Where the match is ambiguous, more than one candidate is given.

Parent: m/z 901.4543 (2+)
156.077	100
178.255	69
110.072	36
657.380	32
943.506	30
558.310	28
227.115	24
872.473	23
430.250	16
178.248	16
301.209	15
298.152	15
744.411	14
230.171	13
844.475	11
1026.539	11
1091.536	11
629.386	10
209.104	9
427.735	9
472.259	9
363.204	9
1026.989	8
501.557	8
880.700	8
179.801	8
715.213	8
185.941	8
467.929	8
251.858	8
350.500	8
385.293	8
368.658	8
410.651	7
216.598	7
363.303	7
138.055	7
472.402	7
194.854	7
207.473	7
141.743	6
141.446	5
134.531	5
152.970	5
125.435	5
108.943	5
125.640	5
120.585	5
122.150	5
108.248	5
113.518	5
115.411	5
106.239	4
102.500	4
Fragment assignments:
m/z 156.077: y1
m/z 227.115: y2
m/z 298.152: y3
m/z 301.209: b1
m/z 430.250: b2
m/z 558.310: b3
m/z 657.380: b4
m/z 744.411: b5
m/z 872.473: b6
m/z 943.506: b7
m/z 209.104: y2-H2O
m/z 1026.539: b8-CH4SO
m/z 629.386: a4
m/z 844.475: a6
m/z 110.072: imm H
m/z 230.171: whole tag
Best candidate: (+229.16)-AEQVSQAM(+15.99)VDSLAAH (confidence 99%)
Molecular formula: C72[13C]4H125N20[15N]O27S | Monoisotopic mass: 1800.8879 Da | Precursor error: +3.4 ppm | Bonds covered: 10 of 14 | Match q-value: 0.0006 | Taxon: Desulfitobacterium hafniense

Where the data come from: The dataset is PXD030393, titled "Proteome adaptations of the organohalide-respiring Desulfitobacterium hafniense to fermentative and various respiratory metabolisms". The sample analysed here came from Desulfitobacterium hafniense DCB-2. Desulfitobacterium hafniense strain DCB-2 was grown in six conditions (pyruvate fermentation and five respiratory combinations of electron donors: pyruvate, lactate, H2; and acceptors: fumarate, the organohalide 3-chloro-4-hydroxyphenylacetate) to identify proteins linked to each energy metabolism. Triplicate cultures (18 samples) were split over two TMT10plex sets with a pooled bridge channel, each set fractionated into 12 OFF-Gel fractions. The sample: strain: DCB-2; material: cells; extract: OFF-Gel peptide fraction; fraction: 01. Digest: trypsin. Acquired on Orbitrap Fusion Lumos with HCD.